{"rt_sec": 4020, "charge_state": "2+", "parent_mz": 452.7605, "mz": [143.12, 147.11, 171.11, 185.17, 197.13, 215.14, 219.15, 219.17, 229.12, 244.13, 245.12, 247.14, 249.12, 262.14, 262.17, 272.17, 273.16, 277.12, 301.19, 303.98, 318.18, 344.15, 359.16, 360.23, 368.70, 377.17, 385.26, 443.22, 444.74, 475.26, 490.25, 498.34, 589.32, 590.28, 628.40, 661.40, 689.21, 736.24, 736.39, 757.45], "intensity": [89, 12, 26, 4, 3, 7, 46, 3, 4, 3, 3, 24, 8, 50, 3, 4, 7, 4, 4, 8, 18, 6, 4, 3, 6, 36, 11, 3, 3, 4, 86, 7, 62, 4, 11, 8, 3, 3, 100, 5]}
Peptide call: FELTLGPK
Chance of being right: 90%
Mods: none
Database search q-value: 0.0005
Protein's organism: Danio rerio
Peaks accounted for: 147.11 is y(1); 249.12 is a(2); 277.12 is b(2); 301.19 is y(3); 628.40 is y(6); 757.45 is y(7)
Likely also present: GLFVIDDK/2 at m/z 453.75, with 171.11 is b(2); 262.14 is y(2); 318.18 is b(3); 377.17 is y(3); 490.25 is y(4); 589.32 is y(5); 736.39 is y(6)

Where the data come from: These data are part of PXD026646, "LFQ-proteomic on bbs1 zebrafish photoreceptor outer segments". The sample was prepared from Danio rerio. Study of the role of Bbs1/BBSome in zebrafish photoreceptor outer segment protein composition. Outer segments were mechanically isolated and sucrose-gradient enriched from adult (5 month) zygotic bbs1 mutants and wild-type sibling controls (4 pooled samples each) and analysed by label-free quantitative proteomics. Conditions of this sample: material: photoreceptor outer segments (retina); genotype: bbs1 knockout; time: adult, 5 months; extract: sucrose gradient enriched outer segments. Peptides were generated by digestion with trypsin. Instrument: Q Exactive HF, HCD.